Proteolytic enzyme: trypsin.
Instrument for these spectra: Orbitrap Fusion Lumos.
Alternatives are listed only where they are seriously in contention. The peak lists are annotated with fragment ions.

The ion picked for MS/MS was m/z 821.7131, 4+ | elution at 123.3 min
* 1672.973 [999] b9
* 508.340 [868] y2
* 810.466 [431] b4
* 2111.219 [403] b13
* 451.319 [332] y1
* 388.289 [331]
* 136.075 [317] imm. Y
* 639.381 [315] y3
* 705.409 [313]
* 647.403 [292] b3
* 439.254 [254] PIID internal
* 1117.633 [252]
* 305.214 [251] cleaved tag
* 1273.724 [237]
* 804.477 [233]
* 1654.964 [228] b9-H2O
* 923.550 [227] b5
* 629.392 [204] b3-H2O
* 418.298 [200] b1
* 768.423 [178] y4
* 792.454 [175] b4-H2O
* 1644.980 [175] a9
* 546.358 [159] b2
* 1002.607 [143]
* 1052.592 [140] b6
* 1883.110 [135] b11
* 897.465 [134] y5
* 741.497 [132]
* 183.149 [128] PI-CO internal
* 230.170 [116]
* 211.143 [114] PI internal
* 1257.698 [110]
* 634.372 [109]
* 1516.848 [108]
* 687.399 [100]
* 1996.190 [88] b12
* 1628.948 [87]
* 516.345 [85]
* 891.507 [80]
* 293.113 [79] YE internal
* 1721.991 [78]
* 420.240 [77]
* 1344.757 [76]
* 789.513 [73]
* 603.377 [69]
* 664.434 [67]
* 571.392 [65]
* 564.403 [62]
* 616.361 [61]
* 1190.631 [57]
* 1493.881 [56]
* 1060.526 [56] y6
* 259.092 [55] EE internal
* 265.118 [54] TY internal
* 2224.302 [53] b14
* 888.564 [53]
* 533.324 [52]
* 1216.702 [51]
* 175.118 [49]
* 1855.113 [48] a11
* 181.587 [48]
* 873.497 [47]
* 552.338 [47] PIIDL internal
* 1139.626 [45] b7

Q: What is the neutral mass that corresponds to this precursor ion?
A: That works out to 3282.823 Da: (m/z − 1.00728) × 4.

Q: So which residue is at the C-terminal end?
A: It is lysine (K).

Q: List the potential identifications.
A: (+304.21)-IQTYLESTK(+304.21)PIIDLYEEMGK(+304.21)
Conf.: 99%
Also possible: none found

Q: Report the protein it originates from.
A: UMP-CMP kinase (Cmpk1, Q9DBP5), residues 152 to 171.